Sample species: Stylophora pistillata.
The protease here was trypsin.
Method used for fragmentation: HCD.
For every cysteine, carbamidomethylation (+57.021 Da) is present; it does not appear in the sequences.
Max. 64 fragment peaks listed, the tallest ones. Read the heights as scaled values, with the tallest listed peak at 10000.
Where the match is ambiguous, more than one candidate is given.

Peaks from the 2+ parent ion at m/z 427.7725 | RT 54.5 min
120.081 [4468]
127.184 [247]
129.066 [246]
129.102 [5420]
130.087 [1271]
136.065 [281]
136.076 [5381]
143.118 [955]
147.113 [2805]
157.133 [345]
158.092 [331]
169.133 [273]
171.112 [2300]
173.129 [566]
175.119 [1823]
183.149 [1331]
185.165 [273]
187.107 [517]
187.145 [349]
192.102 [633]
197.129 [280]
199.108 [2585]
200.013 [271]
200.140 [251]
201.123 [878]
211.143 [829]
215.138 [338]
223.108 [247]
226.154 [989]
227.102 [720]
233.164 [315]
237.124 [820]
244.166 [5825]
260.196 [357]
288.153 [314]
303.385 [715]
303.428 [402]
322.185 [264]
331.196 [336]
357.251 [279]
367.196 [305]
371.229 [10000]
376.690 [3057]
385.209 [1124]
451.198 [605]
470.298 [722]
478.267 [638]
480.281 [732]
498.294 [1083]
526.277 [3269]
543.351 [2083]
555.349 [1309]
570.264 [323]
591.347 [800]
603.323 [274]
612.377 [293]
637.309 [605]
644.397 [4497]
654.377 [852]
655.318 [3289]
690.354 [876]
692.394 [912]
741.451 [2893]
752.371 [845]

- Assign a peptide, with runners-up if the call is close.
  LPTSVLPK, 0.99

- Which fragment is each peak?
  y1 at 147.113 | y2 at 244.166 | y3 at 357.251 | y5 at 543.351 | y6 at 644.397 | y7 at 741.451 | y7++ at 371.229 | b2 at 211.143 | b5 at 498.294 | y1-H2O at 129.102 | y1-NH3 at 130.087 | y2-H2O at 226.154 | b5-H2O at 480.281 | a2 at 183.149 | a5 at 470.298 | internal-TSV at 288.153 | internal-PTSV at 385.209

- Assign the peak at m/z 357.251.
  The ion y3 accounts for m/z 357.251: the last 3 residues (LPK), charge 1+.

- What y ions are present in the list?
  y1, y2, y3, y5, y6 and y7.